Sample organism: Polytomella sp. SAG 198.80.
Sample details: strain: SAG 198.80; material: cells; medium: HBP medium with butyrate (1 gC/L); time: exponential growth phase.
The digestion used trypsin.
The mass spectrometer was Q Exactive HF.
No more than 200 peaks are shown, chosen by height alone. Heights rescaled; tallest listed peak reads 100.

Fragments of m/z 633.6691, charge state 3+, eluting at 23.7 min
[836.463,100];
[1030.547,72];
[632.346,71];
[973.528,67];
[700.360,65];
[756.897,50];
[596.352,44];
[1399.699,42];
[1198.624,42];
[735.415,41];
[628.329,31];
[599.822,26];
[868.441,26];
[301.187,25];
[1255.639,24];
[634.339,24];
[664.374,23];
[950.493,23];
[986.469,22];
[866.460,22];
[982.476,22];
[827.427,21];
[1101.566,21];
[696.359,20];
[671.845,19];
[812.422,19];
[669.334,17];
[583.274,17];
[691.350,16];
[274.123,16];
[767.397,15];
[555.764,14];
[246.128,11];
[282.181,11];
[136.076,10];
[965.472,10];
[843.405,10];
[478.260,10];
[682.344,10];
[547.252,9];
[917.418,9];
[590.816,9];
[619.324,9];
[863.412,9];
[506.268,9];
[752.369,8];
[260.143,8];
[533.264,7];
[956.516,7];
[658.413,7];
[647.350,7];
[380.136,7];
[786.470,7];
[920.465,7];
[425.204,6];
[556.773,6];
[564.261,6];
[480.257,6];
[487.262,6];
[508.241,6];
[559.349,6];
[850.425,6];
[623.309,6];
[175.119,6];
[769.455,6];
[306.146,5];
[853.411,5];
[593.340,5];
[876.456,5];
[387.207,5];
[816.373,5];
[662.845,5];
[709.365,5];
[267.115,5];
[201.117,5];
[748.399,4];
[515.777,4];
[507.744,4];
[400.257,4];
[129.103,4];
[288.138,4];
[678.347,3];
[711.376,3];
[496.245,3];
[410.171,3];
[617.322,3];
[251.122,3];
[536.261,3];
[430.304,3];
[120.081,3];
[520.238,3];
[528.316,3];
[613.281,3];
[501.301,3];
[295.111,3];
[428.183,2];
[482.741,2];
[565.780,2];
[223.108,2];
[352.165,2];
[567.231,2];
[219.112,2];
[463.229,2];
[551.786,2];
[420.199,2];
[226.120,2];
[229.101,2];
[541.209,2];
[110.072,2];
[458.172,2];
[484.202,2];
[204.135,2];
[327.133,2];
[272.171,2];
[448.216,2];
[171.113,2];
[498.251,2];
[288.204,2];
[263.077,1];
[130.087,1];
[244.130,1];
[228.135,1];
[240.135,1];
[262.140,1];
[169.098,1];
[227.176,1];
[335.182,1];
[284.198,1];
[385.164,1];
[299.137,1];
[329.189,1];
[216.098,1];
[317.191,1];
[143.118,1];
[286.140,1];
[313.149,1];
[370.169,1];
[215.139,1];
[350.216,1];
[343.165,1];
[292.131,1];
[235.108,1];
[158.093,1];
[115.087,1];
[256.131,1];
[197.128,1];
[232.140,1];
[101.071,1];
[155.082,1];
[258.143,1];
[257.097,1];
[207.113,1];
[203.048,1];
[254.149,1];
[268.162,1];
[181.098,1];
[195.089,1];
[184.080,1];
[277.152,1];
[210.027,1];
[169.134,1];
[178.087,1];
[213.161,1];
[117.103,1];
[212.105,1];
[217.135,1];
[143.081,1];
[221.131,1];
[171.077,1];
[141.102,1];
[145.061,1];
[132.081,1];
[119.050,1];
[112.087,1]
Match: VC[+71.0371]IIGSGPAGHTAAIYAAR
Match confidence: likely, 75%
Also possible: -
Peak annotations: y8 836.463, y10 1030.547, y9 973.528, y15^2 700.360, y16^2 756.897, y15 1399.699, y12 1198.624, y7 735.415, y13^2 628.329, y12^2 599.822, y13 1255.639, y6 664.374, b17^2 827.427, y11 1101.566, y14^2 671.845, y15-18^2 691.350, b2 274.123, a2 246.128, imm(Y) 136.076, y9-18^2 478.260, y12-18^2 590.816, y13-18^2 619.324, int. C[+71.0371]I-28 260.143, y6-17 647.350, y4 480.257, y9^2 487.262, y1 175.119, int. YAA 306.146, y5 593.340, b3 387.207, y14-18^2 662.845, y16-17^2 748.399, y10^2 515.777, int. C[+71.0371]I 288.138, y4-17 463.229, int. GPA 226.120, imm(H) 110.072, int. IG 171.113, int. TAA 244.130, int. IGS-18 240.135, int. PA 169.098, int. II 227.176, int. IIG 284.198, int. GSGP 299.137, y3 317.191, int. IG-28 143.118, int. SGPA 313.149, int. YA 235.108, y1-17 158.093, int. AA-28 115.087, int. GP 155.082, int. IGS 258.143, int. YA-28 207.113, int. GH 195.089, int. IY 277.152, int. AA 143.081, int. PA-28 141.102, int. GS 145.061, imm(R-17) 112.087